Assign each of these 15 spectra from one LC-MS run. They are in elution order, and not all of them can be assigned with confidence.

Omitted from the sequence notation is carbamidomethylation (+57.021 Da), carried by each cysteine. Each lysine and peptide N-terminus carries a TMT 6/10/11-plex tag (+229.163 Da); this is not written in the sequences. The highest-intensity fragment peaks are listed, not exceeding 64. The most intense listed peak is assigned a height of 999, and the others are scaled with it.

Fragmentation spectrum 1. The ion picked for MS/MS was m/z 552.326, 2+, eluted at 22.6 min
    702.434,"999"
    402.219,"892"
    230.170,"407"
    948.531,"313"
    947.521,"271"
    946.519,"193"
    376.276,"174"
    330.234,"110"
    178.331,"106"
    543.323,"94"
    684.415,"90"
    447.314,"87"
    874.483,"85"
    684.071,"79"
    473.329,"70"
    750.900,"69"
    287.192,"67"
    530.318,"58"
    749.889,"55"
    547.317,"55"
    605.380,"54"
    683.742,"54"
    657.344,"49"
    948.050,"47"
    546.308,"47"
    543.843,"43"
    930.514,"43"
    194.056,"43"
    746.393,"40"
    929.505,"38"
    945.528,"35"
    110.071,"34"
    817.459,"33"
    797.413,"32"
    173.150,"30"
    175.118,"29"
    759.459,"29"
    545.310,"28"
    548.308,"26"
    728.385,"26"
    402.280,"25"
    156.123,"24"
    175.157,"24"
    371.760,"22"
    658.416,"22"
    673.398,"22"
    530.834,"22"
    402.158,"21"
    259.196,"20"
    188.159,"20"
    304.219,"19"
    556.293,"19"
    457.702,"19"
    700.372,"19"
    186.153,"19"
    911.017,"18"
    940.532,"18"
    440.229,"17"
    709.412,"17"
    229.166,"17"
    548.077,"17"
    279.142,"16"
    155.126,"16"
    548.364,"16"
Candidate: unknown

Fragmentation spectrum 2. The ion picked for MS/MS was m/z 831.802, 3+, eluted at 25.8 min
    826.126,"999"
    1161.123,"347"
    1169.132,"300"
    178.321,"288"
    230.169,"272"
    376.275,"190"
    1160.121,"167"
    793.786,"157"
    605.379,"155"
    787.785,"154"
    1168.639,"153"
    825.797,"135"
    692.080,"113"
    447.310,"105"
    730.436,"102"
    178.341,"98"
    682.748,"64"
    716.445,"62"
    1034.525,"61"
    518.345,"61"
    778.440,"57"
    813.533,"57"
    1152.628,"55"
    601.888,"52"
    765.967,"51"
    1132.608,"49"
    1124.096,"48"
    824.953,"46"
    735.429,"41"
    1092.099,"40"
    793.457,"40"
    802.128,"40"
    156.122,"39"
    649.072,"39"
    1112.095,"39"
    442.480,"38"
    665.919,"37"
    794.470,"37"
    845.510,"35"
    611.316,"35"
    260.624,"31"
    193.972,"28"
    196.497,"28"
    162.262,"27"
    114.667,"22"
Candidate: unidentified

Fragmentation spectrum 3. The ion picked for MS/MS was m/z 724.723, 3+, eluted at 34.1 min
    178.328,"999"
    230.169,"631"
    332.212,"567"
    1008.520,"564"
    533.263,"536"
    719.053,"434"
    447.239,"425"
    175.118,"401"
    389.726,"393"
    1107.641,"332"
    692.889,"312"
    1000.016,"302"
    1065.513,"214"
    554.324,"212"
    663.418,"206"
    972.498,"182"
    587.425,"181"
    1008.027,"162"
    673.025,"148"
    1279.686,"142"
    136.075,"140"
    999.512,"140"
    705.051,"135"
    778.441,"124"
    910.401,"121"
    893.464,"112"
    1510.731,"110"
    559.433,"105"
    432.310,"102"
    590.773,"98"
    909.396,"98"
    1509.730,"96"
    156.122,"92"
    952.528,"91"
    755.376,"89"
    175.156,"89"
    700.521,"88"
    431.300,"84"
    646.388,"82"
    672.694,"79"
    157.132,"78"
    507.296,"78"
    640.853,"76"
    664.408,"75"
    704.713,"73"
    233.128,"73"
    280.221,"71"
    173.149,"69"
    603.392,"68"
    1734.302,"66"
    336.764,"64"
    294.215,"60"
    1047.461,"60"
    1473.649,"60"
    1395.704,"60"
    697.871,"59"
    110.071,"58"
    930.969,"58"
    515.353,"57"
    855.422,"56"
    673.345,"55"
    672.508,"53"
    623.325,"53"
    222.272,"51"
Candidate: KIYEDGDDDMKR
Match probability: 99%
Formula: C85[13C]12H157N20[15N]3O30S
Interpreted peaks: Imm-Y (136.075) | y1 (175.118) | intact tag (230.169) | b1(2+) (294.215) | y3(2+) (332.212) | y4(2+) (389.726) | y5(2+) (447.239) | y2-NH3 (515.353) | y7(2+) (533.263) | b5(2+) (554.324) | a1 (559.433) | b1 (587.425) | y8(2+) (590.773) | y3-NH3 (646.388) | y3 (663.418) | a2 (672.508) | b8(2+) (697.871) | b2 (700.521) | precursor-NH3(3+) (719.053) | b9(2+) (755.376) | y4 (778.441) | y5 (893.464) | b11(2+) (999.512) | b11(2+) 13C (1000.016) | y7 (1065.513) | b5 (1107.641) | b7 (1279.686) | b9 (1509.730) | b9 13C (1510.731)

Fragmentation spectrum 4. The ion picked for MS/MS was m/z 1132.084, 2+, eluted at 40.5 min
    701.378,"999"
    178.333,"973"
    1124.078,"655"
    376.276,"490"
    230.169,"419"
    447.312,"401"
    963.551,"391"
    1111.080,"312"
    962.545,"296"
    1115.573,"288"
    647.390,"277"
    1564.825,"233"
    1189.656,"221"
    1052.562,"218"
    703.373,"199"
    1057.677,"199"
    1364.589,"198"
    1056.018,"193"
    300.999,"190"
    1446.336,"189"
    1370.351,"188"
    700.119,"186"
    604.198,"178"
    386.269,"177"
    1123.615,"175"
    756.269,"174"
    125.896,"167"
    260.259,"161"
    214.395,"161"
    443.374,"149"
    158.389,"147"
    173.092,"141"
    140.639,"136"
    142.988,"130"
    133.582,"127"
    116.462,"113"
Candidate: READGSETPEPFAAEAK
Match probability: 90%
Formula: C92[13C]8H157N23[15N]2O34
Interpreted peaks: intact tag (230.169) | y1 (376.276) | b1 (386.269) | y2 (447.312) | y4 (647.390) | b4 (701.378) | y7 (962.545)

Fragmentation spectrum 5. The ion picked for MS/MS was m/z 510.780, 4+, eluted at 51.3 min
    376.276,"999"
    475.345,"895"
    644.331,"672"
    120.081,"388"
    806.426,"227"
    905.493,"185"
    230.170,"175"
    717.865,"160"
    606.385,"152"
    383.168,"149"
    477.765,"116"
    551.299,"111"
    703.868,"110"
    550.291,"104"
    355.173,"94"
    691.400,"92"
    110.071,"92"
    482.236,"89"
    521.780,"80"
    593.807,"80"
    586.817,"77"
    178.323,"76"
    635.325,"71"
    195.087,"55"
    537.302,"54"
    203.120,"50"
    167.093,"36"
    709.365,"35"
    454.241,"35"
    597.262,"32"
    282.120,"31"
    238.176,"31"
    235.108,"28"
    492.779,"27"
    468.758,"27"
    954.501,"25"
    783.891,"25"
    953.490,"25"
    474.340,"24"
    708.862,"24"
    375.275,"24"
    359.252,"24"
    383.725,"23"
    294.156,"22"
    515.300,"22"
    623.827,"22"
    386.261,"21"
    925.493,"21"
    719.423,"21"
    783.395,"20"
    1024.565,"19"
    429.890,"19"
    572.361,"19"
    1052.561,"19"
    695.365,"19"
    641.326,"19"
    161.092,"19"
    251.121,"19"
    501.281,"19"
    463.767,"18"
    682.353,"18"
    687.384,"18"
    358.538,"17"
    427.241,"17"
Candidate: unknown

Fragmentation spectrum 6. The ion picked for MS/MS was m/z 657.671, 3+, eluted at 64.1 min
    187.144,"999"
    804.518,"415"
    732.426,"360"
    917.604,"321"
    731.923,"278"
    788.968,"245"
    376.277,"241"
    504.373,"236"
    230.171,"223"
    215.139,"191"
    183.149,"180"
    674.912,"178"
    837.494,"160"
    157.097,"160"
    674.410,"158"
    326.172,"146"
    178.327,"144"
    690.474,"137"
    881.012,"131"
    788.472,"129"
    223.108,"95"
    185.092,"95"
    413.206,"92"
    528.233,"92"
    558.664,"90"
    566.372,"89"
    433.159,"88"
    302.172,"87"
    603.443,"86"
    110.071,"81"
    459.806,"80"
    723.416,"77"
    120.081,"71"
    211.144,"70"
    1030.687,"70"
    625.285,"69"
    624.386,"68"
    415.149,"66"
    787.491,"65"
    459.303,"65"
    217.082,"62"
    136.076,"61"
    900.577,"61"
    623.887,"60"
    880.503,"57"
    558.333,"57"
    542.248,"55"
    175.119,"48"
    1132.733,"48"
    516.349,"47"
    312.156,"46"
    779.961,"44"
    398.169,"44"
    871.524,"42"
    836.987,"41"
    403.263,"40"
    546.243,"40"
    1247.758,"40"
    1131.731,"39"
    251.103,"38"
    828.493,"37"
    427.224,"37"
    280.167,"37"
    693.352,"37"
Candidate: no reliable match

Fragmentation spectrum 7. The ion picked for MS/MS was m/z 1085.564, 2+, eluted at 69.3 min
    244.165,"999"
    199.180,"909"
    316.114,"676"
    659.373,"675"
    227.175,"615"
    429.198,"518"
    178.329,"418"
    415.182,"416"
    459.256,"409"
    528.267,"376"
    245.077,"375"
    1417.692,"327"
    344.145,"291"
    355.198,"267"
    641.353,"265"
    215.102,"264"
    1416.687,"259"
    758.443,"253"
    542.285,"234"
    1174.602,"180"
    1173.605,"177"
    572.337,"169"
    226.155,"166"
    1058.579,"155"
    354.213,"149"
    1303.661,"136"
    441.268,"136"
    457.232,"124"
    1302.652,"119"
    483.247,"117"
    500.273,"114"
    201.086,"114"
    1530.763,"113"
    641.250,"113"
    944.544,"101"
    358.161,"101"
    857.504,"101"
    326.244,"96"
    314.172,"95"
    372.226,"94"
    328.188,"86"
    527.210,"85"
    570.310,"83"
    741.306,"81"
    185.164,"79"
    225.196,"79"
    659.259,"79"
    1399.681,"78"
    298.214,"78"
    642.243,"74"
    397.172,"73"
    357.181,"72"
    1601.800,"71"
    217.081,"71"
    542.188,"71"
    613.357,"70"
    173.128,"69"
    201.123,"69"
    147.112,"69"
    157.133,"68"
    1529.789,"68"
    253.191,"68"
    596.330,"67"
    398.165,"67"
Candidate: unassigned

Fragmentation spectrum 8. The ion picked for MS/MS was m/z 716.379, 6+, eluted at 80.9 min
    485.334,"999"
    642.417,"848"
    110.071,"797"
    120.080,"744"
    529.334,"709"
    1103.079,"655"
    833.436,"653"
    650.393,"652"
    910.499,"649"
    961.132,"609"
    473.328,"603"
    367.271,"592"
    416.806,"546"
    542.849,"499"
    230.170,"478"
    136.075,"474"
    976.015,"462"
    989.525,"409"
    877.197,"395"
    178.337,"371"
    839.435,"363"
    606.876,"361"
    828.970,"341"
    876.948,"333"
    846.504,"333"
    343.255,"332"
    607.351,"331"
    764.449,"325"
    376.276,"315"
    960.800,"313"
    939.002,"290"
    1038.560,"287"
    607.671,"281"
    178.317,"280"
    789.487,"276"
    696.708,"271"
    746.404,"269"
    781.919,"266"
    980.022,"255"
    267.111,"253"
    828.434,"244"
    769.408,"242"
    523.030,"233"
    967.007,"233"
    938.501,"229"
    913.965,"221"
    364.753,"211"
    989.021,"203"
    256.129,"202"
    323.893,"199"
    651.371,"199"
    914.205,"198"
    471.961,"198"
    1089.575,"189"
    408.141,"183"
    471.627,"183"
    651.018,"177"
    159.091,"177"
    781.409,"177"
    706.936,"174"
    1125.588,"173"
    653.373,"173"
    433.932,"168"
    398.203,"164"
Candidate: no peptide assigned

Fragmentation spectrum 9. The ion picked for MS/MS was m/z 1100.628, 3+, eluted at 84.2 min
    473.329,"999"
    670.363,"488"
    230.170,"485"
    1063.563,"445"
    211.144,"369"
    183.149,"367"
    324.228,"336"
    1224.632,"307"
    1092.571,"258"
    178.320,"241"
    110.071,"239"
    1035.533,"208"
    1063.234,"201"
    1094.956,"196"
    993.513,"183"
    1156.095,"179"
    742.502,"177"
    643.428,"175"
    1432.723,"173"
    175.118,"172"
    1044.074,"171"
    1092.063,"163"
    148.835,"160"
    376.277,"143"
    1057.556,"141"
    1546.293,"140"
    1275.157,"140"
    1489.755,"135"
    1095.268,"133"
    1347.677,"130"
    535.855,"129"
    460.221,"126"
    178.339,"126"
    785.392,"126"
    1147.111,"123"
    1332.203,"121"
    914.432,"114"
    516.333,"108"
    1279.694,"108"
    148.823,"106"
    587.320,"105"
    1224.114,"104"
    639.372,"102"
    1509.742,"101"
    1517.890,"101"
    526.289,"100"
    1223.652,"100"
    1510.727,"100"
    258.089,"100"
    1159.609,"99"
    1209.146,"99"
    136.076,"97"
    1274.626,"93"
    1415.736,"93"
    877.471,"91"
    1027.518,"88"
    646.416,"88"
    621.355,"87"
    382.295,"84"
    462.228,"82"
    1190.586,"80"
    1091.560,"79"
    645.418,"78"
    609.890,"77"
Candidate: unidentified

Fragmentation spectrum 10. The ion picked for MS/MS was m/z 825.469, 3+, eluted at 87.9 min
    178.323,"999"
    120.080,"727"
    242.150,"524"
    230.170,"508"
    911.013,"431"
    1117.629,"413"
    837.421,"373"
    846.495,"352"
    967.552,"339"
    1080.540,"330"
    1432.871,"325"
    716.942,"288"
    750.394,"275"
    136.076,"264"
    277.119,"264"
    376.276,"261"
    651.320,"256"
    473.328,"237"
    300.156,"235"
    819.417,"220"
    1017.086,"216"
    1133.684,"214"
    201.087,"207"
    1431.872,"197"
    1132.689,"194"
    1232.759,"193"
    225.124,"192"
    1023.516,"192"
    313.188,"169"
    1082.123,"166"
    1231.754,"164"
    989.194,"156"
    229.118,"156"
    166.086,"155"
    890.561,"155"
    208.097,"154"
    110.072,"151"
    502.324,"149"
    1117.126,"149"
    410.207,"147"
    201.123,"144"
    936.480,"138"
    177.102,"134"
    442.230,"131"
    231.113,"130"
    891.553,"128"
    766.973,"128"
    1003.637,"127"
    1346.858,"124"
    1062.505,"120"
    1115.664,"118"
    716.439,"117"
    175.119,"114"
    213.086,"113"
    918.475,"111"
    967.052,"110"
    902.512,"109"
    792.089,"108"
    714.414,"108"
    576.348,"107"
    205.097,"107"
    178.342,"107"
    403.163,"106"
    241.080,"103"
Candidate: none found

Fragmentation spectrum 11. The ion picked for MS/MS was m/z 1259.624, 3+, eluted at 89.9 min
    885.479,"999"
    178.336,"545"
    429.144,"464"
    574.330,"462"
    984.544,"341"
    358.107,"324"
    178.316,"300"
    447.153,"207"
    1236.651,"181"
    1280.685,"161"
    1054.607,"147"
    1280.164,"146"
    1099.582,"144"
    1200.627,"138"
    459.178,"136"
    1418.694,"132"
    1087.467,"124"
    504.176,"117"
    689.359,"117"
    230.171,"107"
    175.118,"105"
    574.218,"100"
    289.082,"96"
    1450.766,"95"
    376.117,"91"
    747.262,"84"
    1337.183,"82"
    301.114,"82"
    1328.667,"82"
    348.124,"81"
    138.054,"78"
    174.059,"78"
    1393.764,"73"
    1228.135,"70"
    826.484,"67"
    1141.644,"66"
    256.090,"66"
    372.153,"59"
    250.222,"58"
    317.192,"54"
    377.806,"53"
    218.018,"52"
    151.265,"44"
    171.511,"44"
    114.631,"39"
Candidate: no reliable match

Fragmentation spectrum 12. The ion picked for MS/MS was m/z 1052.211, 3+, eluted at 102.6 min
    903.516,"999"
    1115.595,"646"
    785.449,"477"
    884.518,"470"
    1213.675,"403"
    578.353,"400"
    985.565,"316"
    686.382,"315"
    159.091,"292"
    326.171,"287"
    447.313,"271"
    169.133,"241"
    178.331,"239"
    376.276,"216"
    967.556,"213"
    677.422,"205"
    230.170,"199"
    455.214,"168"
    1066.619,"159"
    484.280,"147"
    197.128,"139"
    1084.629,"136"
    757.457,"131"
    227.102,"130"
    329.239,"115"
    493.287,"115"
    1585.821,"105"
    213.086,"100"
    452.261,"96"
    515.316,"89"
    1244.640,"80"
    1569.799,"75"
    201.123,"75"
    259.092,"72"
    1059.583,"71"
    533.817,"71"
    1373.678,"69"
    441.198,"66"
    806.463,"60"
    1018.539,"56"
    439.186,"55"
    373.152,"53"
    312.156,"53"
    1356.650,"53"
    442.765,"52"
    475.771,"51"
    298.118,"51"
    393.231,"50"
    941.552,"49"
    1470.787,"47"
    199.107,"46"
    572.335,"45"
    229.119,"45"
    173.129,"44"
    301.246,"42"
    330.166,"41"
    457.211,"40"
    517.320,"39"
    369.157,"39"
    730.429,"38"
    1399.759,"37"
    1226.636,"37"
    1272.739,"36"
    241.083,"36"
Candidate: VWGNVVTVEWADPVEEPDPEVMAK
Match probability: 99%
Formula: C138[13C]8H222N30[15N]2O43S
Interpreted peaks: Imm-W (159.091) | internal PV-CO (169.133) | internal VT-CO (173.129) | internal PV (197.128) | internal EP-CO (199.107) | internal VT (201.123) | internal DP (213.086) | internal EP (227.102) | internal VE (229.119) | intact tag (230.170) | internal EE-H2O (241.083) | internal EE (259.092) | a1 (301.246) | internal DPV (312.156) | internal PVE (326.171) | b1 (329.239) | internal TVE (330.166) | internal WAD (373.152) | y1 (376.276) | internal DPVE (441.198) | y2 (447.313) | y6(2+) (452.261) | internal PVEE (455.214) | internal PEVM (457.211) | b2 (515.316) | b3 (572.335) | y3 (578.353) | y4 (677.422) | b4 (686.382) | a5 (757.457) | b5 (785.449) | y5 (806.463) | b6 (884.518) | y6 (903.516) | b7-H2O (967.556) | b7 (985.565) | y7 (1018.539) | b8-H2O (1066.619) | b8 (1084.629) | y8 (1115.595) | b9 (1213.675) | y9-H2O (1226.636) | y9 (1244.640) | y10-NH3 (1356.650) | y10 (1373.678) | b10 (1399.759) | b11 (1470.787) | y12 (1569.799) | b12 (1585.821)

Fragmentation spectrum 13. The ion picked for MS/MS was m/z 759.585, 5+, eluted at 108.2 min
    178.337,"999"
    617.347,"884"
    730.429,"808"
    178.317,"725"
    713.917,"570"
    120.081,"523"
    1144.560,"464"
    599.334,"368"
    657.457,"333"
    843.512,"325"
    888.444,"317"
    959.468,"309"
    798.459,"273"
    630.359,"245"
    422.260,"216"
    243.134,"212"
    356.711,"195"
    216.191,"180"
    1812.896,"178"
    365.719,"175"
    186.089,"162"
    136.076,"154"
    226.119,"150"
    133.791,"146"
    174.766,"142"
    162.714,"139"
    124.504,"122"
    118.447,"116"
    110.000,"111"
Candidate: ASGATILSTLANLEGEETFEAAMLGQAEEVVQER
Match probability: 60%
Interpreted peaks: Imm-F (120.081) | internal AN (186.089) | internal LE (243.134) | b5-H2O (599.334) | b5 (617.347) | y5 (630.359) | b6 (730.429) | b7 (843.512) | y7 (888.444) | y8 (959.468) | y10 (1144.560)

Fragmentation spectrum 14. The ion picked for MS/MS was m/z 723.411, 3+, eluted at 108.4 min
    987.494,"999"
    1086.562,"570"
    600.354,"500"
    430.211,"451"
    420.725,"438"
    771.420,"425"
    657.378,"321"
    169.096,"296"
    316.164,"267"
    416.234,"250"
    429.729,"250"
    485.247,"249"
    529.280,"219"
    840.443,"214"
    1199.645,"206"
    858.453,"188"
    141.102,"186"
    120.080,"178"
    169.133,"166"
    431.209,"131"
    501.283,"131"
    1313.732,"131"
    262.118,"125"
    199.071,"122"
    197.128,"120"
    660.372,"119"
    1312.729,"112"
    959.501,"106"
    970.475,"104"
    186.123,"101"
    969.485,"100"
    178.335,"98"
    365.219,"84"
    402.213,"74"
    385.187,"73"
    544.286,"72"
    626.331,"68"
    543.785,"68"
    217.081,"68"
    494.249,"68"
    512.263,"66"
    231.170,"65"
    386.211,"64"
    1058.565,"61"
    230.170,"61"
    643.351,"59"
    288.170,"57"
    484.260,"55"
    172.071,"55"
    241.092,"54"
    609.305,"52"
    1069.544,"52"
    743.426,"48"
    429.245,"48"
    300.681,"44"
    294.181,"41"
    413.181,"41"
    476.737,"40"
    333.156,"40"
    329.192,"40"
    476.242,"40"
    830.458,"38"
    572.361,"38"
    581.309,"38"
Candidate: unassigned

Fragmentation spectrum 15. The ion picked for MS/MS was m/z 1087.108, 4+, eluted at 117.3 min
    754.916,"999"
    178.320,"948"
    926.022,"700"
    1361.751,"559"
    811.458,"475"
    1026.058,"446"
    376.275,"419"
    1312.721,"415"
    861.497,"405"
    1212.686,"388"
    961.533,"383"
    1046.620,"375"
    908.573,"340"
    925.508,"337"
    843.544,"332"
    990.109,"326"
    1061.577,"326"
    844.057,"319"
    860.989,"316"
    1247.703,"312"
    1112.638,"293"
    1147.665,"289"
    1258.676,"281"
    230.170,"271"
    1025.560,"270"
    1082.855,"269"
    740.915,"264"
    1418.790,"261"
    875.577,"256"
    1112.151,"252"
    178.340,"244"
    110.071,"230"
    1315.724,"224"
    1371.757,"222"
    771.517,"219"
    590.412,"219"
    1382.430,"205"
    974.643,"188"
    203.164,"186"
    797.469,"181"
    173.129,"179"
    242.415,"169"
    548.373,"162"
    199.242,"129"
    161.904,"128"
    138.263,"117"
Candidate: unassigned

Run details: The sample is from Homo sapiens. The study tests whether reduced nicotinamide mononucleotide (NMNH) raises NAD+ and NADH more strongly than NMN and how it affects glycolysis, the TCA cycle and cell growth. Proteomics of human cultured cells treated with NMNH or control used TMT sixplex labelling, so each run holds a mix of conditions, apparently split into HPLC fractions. Proteins were subjected to digestion with trypsin. Spectra were recorded on Orbitrap Fusion Lumos using HCD fragmentation.